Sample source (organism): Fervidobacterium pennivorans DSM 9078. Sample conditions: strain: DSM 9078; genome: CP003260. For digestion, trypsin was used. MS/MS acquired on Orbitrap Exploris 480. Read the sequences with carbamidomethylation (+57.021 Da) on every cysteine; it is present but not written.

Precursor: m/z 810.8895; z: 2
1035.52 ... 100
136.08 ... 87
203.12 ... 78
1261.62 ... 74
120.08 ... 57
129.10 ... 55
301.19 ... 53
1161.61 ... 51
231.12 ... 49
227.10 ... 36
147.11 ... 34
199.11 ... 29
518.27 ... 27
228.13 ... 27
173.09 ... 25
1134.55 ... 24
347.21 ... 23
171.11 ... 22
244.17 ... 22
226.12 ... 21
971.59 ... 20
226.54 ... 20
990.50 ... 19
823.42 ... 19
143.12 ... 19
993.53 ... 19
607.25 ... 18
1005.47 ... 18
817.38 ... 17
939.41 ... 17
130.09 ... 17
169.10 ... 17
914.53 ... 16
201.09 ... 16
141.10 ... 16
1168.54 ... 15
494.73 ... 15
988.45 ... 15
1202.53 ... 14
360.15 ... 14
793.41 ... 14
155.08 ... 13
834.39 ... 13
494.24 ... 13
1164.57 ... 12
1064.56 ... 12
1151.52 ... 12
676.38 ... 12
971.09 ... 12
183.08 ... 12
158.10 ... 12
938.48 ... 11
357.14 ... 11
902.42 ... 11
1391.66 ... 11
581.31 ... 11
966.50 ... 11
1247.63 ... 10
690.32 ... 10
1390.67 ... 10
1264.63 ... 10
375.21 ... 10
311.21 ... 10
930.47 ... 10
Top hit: MVEPEPFDRPFGLS, probability 90%
Modified residues: none
Monoisotopic mass: 1619.7654 Da
Precursor mass error: -0.6 ppm
Share of listed intensity explained: 30%
Bonds covered: 6 of 13
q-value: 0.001
Protein match: Hydrogenase, Fe-only (Ferpe_0862, H9UBT3)
Location: 389-402
Measured neutral mass: 1619.764 Da
Specificity: one end was not made by the enzyme
Ion assignments: {"y9": 1035.52, "a2": 203.12, "y11": 1261.62, "imm(F)": 120.08, "b2": 231.12, "y9++": 518.27, "b3": 360.15, "y10": 1164.57, "y6": 676.38, "y8": 938.48, "y12 isotope": 1391.66, "y12": 1390.67}